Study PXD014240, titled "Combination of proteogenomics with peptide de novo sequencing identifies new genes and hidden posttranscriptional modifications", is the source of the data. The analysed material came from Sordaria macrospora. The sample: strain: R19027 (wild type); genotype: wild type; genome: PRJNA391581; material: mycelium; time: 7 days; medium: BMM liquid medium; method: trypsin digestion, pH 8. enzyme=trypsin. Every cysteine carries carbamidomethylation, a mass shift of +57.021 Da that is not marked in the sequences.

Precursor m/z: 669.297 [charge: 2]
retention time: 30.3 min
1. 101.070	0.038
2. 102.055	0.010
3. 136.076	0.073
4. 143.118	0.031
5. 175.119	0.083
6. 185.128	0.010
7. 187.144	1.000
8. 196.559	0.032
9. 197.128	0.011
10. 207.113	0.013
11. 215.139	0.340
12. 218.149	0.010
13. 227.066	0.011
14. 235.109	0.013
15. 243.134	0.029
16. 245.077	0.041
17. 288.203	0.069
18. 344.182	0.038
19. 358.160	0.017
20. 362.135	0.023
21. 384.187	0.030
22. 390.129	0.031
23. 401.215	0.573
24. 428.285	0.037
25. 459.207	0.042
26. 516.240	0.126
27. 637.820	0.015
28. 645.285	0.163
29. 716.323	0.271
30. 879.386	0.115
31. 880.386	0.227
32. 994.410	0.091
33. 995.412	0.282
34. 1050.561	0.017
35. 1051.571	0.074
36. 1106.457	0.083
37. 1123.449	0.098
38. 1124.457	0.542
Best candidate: TLEDYAEDPER (99%)
Modifications: none | Elemental formula: C56H84N14O24 | Theoretical neutral mass: 1336.5783 Da | Explained intensity: 68% | Backbone bonds with an ion: 8 of 10 | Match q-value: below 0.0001 | Neutral mass: 1336.579 Da | Cleavage: one end was not made by the enzyme | Stretches of unproven order: T1-L2, P9-E10
Fragment assignments:
mz,ion
102.055,imm E
136.076,imm Y
175.119,y1+
187.144,a2+
197.128,b2-H2O+
207.113,int(YA-CO)
215.139,b2+
227.066,int(ED-H2O)
235.109,int(YA)
243.134,int(LE)
245.077,int(ED)
344.182,b3+
358.160,int(LED)
384.187,y3-NH3+
401.215,y3+
459.207,b4+
516.240,y4+
645.285,y5+
716.323,y6+
879.386,y7+
994.410,y8+
1123.449,y9+